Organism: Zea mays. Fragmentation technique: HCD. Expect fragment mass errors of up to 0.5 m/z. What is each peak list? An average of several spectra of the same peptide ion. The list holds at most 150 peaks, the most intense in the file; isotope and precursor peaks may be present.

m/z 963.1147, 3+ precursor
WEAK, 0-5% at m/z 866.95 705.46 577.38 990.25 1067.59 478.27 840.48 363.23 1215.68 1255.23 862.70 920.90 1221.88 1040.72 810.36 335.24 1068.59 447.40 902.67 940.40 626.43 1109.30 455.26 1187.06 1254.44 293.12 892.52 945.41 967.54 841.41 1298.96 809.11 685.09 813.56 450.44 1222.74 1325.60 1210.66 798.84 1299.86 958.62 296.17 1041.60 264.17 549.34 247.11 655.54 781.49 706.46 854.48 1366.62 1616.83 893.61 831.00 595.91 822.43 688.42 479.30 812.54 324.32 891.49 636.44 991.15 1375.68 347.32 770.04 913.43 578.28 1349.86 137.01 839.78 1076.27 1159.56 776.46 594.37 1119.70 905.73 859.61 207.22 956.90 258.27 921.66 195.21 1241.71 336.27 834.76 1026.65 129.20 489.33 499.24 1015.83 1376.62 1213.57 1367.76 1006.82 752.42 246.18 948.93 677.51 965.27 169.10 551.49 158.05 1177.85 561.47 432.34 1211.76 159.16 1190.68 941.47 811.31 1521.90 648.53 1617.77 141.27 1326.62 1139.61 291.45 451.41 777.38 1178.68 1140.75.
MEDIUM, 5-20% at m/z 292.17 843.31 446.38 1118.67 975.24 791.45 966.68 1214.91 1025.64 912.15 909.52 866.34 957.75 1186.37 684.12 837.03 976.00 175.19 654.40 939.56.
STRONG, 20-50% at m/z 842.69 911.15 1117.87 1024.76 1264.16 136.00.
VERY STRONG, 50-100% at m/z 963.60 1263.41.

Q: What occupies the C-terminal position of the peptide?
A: Arginine [R].

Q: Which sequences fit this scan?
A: AGYAPGHWVQPGQGDRWDQGYDVTAR - very strong, 99%

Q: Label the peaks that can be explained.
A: 175.19 -> y1+ +R; 246.18 -> y2+ +A; 347.32 -> y3+ +T; 446.38 -> y4+ +V; 561.47 -> y5+ +D; 781.49 -> y7+ +GY; 909.52 -> y8+ +Q; 1210.66 -> y10+ +WD; 1366.62 -> y11+ +R; 684.12 -> y11++; 911.15 -> y16++; 975.24 -> y17++ +Q; 1117.87 -> y19++ +WV; 1186.37 -> y20++ +H; 791.45 -> y20+++; 1214.91 -> y21++ +G; 1263.41 -> y22++ +P; 842.69 -> y22+++; 866.34 -> y23+++ +A; 129.20 -> b2+ +AG; 292.17 -> b3+ +Y; 363.23 -> b4+ +A; 654.40 -> b7+ +PGH; 840.48 -> b8+ +W; 939.56 -> b9+ +V; 1067.59 -> b10+ +Q; 990.25 -> b18++; 264.17 -> a3+; 1024.76 -> y18++ or y9+; 136.00 -> immonium Y; 447.40 -> y4+ M+1; 655.54 -> b7+ M+1; 841.41 -> b8+ M+1; 940.40 -> b9+ M+1; 1068.59 -> b10+ M+1; 1211.76 -> y10+ M+1; 1367.76 -> y11+ M+1

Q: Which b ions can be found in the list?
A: b2, b3, b4, b7, b8, b9, b10 and b18.

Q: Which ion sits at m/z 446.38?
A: m/z 446.38 represents y4+, namely the last 4 residues (VTAR), charge 1+.